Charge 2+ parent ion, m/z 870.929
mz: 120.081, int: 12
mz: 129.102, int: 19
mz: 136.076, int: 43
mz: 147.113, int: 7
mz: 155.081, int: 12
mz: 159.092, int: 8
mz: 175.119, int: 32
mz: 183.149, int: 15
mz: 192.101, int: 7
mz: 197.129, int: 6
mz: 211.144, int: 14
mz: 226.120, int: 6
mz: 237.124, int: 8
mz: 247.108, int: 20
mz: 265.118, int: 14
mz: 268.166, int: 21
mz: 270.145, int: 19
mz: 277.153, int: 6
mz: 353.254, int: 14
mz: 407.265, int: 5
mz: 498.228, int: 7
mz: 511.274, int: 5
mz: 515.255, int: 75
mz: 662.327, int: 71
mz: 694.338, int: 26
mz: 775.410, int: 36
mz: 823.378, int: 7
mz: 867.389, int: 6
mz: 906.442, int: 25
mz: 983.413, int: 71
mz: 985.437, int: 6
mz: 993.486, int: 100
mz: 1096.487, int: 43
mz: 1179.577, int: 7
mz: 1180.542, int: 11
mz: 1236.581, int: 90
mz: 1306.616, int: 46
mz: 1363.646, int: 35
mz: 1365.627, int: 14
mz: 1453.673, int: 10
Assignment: YTLGPLIC[Carbamidomethyl]EGDDLFK
Probability correct: 99%
Molecular formula: C79H121N17O25S | Share of listed intensity explained: 39% | Bond coverage: 9 of 14 | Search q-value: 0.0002 | From protein: Neurexin-4 isoform X4 (LOC551807, A0A7M7MMJ3) | Protein positions: 762-776 | Observed mass: 1739.843 Da
What each peak is: 147.113 = y1; 407.265 = y3; 694.338 = y6; 823.378 = y7; 983.413 = y8; 1096.487 = y9; 1306.616 = y11; 1363.646 = y12; 265.118 = b2; 129.102 = y1-18; 277.153 = y2-17; 247.108 = b2-18; 237.124 = a2; 268.166 = internal LGP; 120.081 = immonium F; 136.076 = immonium Y
Likely interfering peptide: SSLSEGWSMIFPGADR (2+, m/z 870.41): 175.119 = y1; 515.255 = y5; 662.327 = y6; 775.410 = y7; 906.442 = y8; 993.486 = y9; 1236.581 = y11; 1365.627 = y12

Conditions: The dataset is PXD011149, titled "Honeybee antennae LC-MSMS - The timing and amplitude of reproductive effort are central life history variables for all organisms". Biological source: Apis mellifera. The protease used was trypsin. Measurements were performed with Q Exactive as the instrument.